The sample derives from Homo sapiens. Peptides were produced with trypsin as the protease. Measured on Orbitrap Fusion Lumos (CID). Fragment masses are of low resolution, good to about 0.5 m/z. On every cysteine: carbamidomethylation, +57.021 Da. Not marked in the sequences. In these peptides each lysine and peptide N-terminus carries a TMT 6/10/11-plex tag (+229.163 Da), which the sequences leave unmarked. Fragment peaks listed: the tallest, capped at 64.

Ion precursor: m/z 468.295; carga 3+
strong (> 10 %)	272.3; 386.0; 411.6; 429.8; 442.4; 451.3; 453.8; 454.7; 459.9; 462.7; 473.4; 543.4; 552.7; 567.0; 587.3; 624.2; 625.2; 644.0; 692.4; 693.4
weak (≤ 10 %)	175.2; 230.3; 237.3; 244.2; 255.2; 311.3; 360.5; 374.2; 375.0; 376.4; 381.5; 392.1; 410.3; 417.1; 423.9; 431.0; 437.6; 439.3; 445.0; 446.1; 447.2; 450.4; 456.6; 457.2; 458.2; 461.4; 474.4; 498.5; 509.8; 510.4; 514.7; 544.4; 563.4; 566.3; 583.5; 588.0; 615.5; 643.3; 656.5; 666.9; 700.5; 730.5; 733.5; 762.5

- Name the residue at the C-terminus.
  Arginine [R].

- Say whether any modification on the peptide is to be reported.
  Negative.

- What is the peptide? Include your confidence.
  {"RTLFITGLPR": 0.99}

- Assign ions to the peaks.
    175.2 y(1)
  272.3 y(2) or y(5)(2+)
  431.0 b(5)(2+)
  442.4 y(4)
  462.7 precursor-H2O(3+)
  543.4 y(5)
  544.4 y(5) isotope
  566.3 b(8)(2+)
  656.5 y(6)
  730.5 b(4)-NH3